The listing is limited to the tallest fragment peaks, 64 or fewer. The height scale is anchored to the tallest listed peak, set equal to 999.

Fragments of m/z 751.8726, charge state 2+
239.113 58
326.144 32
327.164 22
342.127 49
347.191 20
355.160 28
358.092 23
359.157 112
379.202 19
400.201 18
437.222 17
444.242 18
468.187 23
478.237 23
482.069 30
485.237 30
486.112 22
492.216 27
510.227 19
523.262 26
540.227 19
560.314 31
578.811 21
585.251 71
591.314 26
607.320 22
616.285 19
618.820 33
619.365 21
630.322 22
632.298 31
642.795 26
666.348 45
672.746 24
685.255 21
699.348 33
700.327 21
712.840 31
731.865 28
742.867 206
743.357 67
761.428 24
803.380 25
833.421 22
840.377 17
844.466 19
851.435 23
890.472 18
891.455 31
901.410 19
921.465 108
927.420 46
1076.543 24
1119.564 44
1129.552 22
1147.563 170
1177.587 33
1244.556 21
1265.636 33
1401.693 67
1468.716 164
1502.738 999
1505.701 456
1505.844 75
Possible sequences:
* THSTTSQAINVGMR (90%)
Mods: none | Precursor mass error: -0.1 ppm | Explained intensity: 39% | Cleavages seen: 4 of 13 | From protein: Zinc phosphodiesterase ELAC protein 2 (Elac2, Q80Y81) | Taxon: Mus musculus | Order not shown by the fragments: T5-R14
Annotated peaks:
239.113	b2
326.144	b3
510.227	b5-18
742.867	parent-18(2+)
743.357	parent-17(2+)
1076.543	y10
1177.587	y11
1401.693	y13
1502.738	parent

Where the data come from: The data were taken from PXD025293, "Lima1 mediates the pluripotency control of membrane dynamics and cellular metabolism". The sample originates from Mus musculus. The proteins had been digested by trypsin. These spectra were measured on timsTOF Pro. Peaks come from MaxQuant's processed lists, in which most multiply charged fragments are given as 1+.